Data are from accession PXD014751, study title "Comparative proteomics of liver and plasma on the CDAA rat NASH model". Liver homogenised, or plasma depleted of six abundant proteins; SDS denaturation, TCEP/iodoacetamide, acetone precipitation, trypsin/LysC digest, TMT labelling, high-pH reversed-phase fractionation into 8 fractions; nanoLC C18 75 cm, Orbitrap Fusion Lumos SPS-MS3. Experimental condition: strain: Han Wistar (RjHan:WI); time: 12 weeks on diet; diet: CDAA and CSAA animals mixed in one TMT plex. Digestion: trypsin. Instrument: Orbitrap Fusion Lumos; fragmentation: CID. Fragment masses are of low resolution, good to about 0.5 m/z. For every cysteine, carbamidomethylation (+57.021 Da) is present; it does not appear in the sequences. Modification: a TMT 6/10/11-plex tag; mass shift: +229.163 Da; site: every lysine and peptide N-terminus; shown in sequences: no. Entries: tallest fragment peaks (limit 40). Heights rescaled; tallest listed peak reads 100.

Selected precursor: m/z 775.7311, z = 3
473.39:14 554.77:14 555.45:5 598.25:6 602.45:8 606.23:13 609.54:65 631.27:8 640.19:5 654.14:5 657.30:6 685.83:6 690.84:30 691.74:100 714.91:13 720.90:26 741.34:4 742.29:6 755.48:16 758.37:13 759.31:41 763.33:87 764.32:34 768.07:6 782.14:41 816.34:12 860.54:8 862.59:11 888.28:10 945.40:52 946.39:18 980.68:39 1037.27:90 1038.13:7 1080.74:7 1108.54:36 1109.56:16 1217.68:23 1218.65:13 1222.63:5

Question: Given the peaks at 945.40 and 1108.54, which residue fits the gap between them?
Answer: They sit 163.14 apart, and that matches tyrosine (Y) (residue mass 163.06).

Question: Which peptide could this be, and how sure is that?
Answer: DCTPIEYPKPDGQISF
Match probability: 99%
Runners-up: n/a

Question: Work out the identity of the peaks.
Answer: 473.39: b6++, 554.77: b7++, 606.23: b3, 609.54: y9++, 690.84: y10++, 755.48: y11++, 763.33: y7, 764.32: y7 iso1, 782.14: b9++, 816.34: b5, 860.54: y13++, 888.28: b11++, 945.40: b6, 946.39: b6 iso1, 980.68: b13++, 1037.27: b14++, 1080.74: b15++, 1108.54: b7, 1109.56: b7 iso1, 1217.68: y9, 1218.65: y9 iso1

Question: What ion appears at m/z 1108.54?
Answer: The ion observed at m/z 1108.54 is b7. It represents the first 7 residues (DCTPIEY), charge 1+.

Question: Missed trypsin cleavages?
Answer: Zero missed sites.

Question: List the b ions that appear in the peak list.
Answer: b3, b5, b6, b7, b9, b11, b13, b14 and b15.

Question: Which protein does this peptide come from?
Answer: Electron transfer flavoprotein-ubiquinone oxidoreductase, mitochondrial (Etfdh, Q6UPE1), residues 500 to 515.